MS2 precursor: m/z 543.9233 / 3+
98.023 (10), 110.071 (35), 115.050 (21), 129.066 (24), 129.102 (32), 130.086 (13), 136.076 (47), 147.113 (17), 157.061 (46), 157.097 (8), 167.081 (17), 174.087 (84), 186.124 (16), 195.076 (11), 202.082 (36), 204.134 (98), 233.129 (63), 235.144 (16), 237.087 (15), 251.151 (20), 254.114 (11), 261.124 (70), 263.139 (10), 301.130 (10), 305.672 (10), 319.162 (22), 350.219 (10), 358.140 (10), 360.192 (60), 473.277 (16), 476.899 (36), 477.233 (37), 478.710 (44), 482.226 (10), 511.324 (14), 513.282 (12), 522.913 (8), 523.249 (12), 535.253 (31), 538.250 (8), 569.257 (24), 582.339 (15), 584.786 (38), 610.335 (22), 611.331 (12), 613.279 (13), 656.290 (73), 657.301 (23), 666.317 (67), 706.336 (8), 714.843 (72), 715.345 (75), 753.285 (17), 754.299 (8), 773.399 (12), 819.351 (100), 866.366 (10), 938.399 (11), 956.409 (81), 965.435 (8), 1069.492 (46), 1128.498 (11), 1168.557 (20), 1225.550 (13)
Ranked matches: {"NSPYVLHYSSYDGK": 0.99}
PTMs: none
Calculated mass: 1628.7471 Da
Mass error: +0.6 ppm
Bonds covered: 12 of 13
Observed mass: 1628.748 Da
Residues whose order the peaks leave open: N1-S2
Annotation:
98.023 10 none
110.071 35 Imm-H
115.050 21 none
129.066 24 none
129.102 32 y1-H2O
130.086 13 y1-NH3
136.076 47 Imm-Y
147.113 17 y1
157.061 46 none
157.097 8 none
167.081 17 none
174.087 84 a2
186.124 16 y2-H2O
195.076 11 none
202.082 36 b2
204.134 98 y2
233.129 63 int. PY-CO
235.144 16 int. YV-CO
237.087 15 none
251.151 20 int. LH
254.114 11 none
261.124 70 int. PY
263.139 10 int. YV
301.130 10 int. HY
305.672 10 none
319.162 22 y3
350.219 10 int. VLH
358.140 10 none
360.192 60 int. PYV
473.277 16 int. PYVL
476.899 36 y12^3
477.233 37 y12^3+i
478.710 44 y8^2
482.226 10 y4
511.324 14 none
513.282 12 int. YVLH
522.913 8 none
523.249 12 none
535.253 31 y9^2
538.250 8 prec-NH3^3
569.257 24 y5
582.339 15 none
584.786 38 y10^2
610.335 22 int. PYVLH
611.331 12 none
613.279 13 none
656.290 73 y6
657.301 23 none
666.317 67 y11^2
706.336 8 y12-NH3^2
714.843 72 y12^2
715.345 75 y12^2+i
753.285 17 none
754.299 8 none
773.399 12 int. PYVLHY
819.351 100 y7
866.366 10 none
938.399 11 y8-H2O
956.409 81 y8
965.435 8 none
1069.492 46 y9
1128.498 11 none
1168.557 20 y10
1225.550 13 none

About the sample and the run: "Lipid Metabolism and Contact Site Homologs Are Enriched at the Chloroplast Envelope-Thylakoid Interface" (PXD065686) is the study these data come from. Organism: Lathyrus oleraceus. Experimental condition: material: chloroplast membrane fraction; extract: sucrose gradient membrane fraction, in-gel tryptic digest. Proteolytic enzyme: trypsin. Spectra from Orbitrap Eclipse.